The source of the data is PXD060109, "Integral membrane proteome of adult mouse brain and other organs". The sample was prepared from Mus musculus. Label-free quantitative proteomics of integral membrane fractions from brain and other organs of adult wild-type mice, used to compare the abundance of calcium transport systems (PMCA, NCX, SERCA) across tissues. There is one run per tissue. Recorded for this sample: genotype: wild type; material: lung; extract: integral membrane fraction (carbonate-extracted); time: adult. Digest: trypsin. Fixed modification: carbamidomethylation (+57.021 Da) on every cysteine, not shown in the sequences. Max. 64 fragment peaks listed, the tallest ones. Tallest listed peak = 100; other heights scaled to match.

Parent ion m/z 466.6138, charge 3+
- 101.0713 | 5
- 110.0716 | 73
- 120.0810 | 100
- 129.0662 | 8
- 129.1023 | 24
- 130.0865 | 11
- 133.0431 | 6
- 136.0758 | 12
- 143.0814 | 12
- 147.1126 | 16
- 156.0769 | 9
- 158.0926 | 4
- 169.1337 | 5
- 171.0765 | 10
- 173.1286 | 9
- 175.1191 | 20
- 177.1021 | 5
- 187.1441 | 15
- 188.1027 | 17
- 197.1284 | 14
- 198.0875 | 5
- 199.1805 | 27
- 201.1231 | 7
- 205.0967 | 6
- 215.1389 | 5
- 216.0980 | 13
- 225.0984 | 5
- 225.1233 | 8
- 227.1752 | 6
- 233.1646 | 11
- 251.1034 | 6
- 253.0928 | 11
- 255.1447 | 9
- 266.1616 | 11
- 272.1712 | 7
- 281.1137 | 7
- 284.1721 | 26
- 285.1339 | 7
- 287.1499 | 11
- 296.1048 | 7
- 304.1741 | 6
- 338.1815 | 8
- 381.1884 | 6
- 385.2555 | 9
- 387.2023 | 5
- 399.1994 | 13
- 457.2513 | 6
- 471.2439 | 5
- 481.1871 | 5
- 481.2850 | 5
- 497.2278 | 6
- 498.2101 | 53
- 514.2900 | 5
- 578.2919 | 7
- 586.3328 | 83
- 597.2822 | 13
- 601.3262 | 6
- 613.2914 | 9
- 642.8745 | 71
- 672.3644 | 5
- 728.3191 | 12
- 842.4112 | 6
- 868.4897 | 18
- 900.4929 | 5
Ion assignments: 175.1191 = y1 +R, 272.1712 = y2 +P, 385.2555 = y3 +L, 601.3262 = y5 +SQ[Deamidated], 672.3644 = y6 +A, 868.4897 = y8 +PV, 586.3328 = y10^2+ +FR, 642.8745 = y11^2+ +L, 227.1752 = b2 +IL, 158.0926 = y1-NH3, 255.1447 = y2-NH3, 199.1805 = a2, 120.0810 = imm F
Leading candidate: ILFRPVASQ[Deamidated]LPR [almost certain, 98%]
Modifications: deamidation on Q9
Molecular formula: C65H108N18O16
Precursor mass error: +0.4 ppm
Backbone bonds with an ion: 8 of 11
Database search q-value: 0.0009
From protein: Prohibitin 1 (Phb1, P67778)